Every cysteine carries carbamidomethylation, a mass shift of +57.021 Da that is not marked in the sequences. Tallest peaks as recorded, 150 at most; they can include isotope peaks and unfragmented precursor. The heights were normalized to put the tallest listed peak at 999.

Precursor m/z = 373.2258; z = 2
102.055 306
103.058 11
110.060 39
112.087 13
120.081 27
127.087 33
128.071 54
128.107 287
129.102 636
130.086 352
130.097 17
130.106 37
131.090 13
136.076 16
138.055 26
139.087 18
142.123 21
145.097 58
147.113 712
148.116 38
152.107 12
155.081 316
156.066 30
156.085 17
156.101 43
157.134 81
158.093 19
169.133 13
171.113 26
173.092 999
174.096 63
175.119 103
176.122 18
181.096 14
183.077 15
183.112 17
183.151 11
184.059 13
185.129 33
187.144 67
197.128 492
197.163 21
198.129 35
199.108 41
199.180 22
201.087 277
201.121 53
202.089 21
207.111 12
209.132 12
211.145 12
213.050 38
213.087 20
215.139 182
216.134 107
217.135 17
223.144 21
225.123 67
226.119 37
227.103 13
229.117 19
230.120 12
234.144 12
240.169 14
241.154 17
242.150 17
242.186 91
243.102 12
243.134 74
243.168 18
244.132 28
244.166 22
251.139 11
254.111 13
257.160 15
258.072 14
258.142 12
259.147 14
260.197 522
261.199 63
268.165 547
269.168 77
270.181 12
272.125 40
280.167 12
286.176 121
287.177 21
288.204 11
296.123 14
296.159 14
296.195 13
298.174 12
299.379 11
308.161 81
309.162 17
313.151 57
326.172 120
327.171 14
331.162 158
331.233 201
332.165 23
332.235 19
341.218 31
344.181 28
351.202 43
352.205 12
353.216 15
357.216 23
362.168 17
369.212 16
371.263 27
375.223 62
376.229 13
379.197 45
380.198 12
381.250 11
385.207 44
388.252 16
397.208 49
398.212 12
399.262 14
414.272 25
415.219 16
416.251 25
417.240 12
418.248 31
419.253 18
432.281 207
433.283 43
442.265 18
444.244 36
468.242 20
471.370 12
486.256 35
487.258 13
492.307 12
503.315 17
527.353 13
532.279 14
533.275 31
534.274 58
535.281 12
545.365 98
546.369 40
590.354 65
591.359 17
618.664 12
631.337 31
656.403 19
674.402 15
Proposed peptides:
* AELTALK - confident, 99%
Mods: none
Calculated monoisotopic mass: 744.4382 Da
Precursor error: -1.5 ppm
Explained intensity: 62%
Cleavages seen: 6 of 6
Order not shown by the fragments: none
Ion assignments:
y1 147.113
y2 260.197
y3 331.233
y4 432.281
y5 545.365
y6 674.402
b2 201.087
b4 415.219
b5 486.256
y1-H2O 129.102
y1-NH3 130.086
y2-H2O 242.186
y2-NH3 243.168
y4-H2O 414.272
y5-H2O 527.353
y6-H2O 656.403
b2-H2O 183.077
b3-H2O 296.159
b4-H2O 397.208
b5-H2O 468.242
a2 173.092
a3 286.176
int(AL-CO) 157.134
int(AL) 185.129
int(LT-CO) 187.144
int(LT-H2O) 197.128
int(LT) 215.139
int(EL-H2O) 225.123
int(EL) 243.134
int(ELT-H2O) 326.172
int(ELT) 344.181
int(LTAL) 399.262
immonium E 102.055
immonium E+i 103.058
y1-H2O+i 130.106
y1-NH3+i 131.090
y1+i 148.116
a2+i 174.096
int(LT-H2O)+i 198.129
b2+i 202.089
y2+i 261.199
a3+i 287.177
y3+i 332.235
b4-H2O+i 398.212
y4+i 433.283
b5+i 487.258
y5+i 546.369

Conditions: The sample: run type: standard. Tandem mass spectra were obtained by HCD. The sample consists of synthetic peptides.